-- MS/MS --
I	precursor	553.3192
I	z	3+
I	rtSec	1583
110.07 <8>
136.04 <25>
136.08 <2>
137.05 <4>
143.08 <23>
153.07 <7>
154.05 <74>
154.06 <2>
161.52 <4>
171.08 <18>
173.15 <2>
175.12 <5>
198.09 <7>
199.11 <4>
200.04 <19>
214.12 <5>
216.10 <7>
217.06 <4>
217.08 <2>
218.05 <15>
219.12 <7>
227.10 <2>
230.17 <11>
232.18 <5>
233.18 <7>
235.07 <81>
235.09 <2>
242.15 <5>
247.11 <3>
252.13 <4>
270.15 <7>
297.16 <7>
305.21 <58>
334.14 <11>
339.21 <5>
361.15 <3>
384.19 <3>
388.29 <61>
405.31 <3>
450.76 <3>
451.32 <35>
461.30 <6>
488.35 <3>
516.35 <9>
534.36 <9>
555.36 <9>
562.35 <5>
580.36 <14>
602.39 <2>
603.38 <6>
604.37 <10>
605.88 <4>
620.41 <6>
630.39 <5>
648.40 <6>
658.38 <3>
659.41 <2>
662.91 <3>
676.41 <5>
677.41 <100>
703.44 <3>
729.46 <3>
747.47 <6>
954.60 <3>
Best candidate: SM(+15.99)VNTK(+304.21)PEK(+304.21)
Reliability: secure
PTMs: oxidation on M2, a TMTpro tag on K6 and a TMTpro tag on K9
Molecular formula: C59[13C]14H126N14[15N]4O22S
Mass error: -0.5 ppm
Backbone bonds with an ion: 7 of 8
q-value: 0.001
Protein: Hsp90 co-chaperone Cdc37 (CDC37, Q16543)
Position in protein: 127-135
Organism: Homo sapiens
Order not fixed by the main ion series: S1-M2
Marked peaks: b2-CH4SO = 171.08, b2-H2O = 217.06, b2 = 235.07, b3-CH4SO = 270.15, tag ion = 305.21, b3 = 334.14, y3++ = 339.21, int(M(+15.99)VN) = 361.15, b4-CH4SO = 384.19, y1 = 451.32, y4++ = 555.36, y2-H2O = 562.35, y2 = 580.36, y5++ = 605.88, int(NTK(+304.21)-H2O) = 630.39, int(NTK(+304.21)) = 648.40, y3-H2O = 659.41, y6++ = 662.91, y3 = 677.41, y7-H2O++ = 703.44, int(VNTK(+304.21)) = 747.47

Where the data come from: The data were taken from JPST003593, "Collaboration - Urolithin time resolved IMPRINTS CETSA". The sample comes from Homo sapiens. HEK293 cells treated, heat-challenged (IMPRINTS-CETSA), soluble proteins digested, TMT16-labelled, pooled and fractionated offline; fractions analysed by LC-MS/MS on a Q Exactive. Conditions of this sample: strain: HEK293; material: cells; fraction: 8. Digestion was done with trypsin. Spectra were recorded on Q Exactive using HCD fragmentation.